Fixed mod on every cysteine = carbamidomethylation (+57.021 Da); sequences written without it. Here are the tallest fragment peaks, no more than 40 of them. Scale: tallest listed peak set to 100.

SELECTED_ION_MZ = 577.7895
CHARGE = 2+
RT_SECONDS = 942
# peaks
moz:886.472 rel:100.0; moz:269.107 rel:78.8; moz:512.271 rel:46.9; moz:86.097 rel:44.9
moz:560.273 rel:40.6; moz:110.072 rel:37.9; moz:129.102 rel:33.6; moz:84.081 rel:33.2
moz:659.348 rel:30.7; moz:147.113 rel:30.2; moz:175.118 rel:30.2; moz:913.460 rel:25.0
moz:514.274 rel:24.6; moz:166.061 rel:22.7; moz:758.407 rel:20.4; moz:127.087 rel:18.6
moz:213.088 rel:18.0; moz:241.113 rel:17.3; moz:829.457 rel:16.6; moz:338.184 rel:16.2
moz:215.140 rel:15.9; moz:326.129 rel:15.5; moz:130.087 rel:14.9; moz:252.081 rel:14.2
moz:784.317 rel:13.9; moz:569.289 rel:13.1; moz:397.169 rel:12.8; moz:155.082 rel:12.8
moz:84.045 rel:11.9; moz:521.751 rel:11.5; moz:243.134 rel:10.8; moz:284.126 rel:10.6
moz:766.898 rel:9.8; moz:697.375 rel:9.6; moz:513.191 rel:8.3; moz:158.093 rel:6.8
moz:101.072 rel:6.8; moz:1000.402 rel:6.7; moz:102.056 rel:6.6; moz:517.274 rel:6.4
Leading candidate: MHGAVAAASPSR (99%)
Mods: none
Elemental formula: C47H79N17O15S
Calculated monoisotopic mass: 1153.5662 Da
Explained intensity: 46%
Backbone bonds with an ion: 7 of 11
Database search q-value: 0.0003
Protein match: Sulfate adenylyltransferase subunit 1 (cysN, A0A3G8M5G0)
Observed mass: 1153.564 Da
Peak labels: {"175.118": "y1", "517.274": "y5", "659.348": "y7", "758.407": "y8", "829.457": "y9", "886.472": "y10", "512.271": "y11(2+)", "269.107": "b2", "326.129": "b3", "397.169": "b4", "158.093": "y1-NH3", "241.113": "a2", "110.072": "imm. H"}

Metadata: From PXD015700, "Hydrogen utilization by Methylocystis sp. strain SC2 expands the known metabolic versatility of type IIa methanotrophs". Sampled organism(s): Methylocystis hydrogenophila. Recorded for this sample: strain: SC2; material: cells. Proteins were digested with trypsin. The peptides were measured on Q Exactive.